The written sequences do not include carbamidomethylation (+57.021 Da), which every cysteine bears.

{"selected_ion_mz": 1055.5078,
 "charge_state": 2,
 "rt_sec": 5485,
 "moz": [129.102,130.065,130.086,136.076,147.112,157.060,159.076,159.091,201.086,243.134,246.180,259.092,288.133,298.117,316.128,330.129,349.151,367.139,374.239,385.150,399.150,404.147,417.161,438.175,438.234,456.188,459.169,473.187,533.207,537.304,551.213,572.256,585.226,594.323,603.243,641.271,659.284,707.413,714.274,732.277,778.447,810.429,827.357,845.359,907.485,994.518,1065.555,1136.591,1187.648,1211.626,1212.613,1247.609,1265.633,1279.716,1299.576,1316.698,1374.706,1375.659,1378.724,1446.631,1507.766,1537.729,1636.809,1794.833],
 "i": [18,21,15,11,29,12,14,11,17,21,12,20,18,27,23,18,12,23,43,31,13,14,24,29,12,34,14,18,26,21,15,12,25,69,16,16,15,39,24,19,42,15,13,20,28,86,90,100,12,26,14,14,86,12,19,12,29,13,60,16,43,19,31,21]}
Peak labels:
129.102,y1-H2O
130.086,y1-NH3
136.076,immonium Y
147.112,y1
159.076,internal SA
159.091,immonium W
201.086,internal AE
243.134,internal EL
246.180,y2
259.092,internal EE
288.133,a2
298.117,b2-H2O
316.128,b2
330.129,internal AEE
349.151,internal GYGA
374.239,y4
385.150,b3-H2O
417.161,internal SAEE
456.188,b4-H2O
537.304,y5
585.226,b5-H2O
594.323,y6
603.243,b5
707.413,y7
714.274,b6-H2O
732.277,b6
778.447,y8
827.357,b7-H2O
845.359,b7
907.485,y9
994.518,y10
1065.555,y11
1136.591,y12
1265.633,y13
1378.724,y14
1507.766,y15
1636.809,y16
Call: EWSAEELEAASEALGYGAVK
Confidence: 99%
Molecular formula: C93H140N22O34 | Monoisotopic mass: 2108.9902 Da | Precursor error: +5.1 ppm | Backbone bonds with an ion: 16 of 19

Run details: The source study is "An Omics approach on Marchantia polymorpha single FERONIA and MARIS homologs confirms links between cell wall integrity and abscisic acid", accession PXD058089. The sample was obtained from Marchantia polymorpha. Experimental condition: run type: fraction series; material: thallus with rhizoids; pooled conditions: Tak-1, Tak-2, Mpfer-1, Mpmri-1; extract: strong cation exchange fractionation; fraction: SCX fraction 5. The sample was digested using trypsin. Instrument: Q Exactive Plus, HCD.